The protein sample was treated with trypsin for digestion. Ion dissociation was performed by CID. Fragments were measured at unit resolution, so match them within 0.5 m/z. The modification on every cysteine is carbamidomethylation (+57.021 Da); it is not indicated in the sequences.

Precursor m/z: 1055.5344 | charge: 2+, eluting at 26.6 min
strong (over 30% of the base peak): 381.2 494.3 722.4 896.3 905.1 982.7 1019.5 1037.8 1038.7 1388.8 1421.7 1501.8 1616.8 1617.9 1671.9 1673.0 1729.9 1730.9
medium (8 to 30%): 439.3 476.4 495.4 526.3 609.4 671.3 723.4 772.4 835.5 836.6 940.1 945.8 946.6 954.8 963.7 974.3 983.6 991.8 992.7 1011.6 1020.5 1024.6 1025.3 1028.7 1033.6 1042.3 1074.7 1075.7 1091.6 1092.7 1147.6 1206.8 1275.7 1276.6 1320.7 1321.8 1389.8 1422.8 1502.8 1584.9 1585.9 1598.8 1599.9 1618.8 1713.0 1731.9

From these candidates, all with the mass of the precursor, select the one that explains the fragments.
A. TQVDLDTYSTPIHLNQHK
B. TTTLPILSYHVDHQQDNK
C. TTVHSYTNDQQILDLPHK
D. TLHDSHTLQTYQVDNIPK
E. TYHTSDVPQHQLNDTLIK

C, which is TTVHSYTNDQQILDLPHK.

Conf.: 99%
Peak assignments: 381.2 -> y(3); 439.3 -> b(4); 476.4 -> y(4)-H2O; 494.3 -> y(4); 495.4 -> y(4) iso1; 526.3 -> b(5); 609.4 -> y(5); 671.3 -> b(6)-H2O; 722.4 -> y(6); 723.4 -> y(6) iso1; 772.4 -> b(7)-H2O; 835.5 -> y(7); 905.1 -> y(15)++; 954.8 -> y(16)++; 963.7 -> y(8); 982.7 -> b(17)++; 1019.5 -> b(9); 1020.5 -> b(9) iso1; 1074.7 -> y(9)-NH3; 1075.7 -> y(9)-NH3 iso1; 1091.6 -> y(9); 1092.7 -> y(9) iso1; 1147.6 -> b(10); 1206.8 -> y(10); 1275.7 -> b(11); 1276.6 -> b(11) iso1; 1320.7 -> y(11); 1321.8 -> y(11) iso1; 1388.8 -> b(12); 1389.8 -> b(12) iso1; 1421.7 -> y(12); 1422.8 -> y(12) iso1; 1501.8 -> b(13); 1502.8 -> b(13) iso1; 1584.9 -> y(13); 1585.9 -> y(13) iso1; 1598.8 -> b(14)-H2O; 1599.9 -> b(14)-NH3; 1616.8 -> b(14); 1617.9 -> b(14) iso1; 1671.9 -> y(14); 1673.0 -> y(14) iso1; 1729.9 -> b(15); 1730.9 -> b(15) iso1